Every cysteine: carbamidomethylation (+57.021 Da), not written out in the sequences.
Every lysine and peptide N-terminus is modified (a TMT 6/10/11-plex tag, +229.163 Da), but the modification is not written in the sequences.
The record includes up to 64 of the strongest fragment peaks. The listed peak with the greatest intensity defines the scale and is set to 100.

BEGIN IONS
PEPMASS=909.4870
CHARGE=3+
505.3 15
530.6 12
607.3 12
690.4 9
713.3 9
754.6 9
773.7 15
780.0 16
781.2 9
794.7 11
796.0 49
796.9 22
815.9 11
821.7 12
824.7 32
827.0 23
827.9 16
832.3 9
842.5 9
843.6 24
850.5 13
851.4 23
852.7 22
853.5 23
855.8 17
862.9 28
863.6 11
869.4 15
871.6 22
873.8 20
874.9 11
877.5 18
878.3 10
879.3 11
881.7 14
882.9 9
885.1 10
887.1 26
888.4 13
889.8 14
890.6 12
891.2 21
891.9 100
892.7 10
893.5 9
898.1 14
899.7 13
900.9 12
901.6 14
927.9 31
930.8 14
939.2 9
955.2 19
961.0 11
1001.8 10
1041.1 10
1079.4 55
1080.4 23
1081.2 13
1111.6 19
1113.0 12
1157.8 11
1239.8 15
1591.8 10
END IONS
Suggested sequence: none found
Neutral mass: 2725.439 Da

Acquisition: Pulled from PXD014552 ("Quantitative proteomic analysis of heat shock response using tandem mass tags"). The sample derives from Saccharomyces cerevisiae. The sample: run type: fraction series; method: TMT 2-plex, multinotch SPS-MS3, Orbitrap Fusion; fraction: super-fraction 1. Low-resolution MS/MS; allow 0.5 m/z on fragment masses.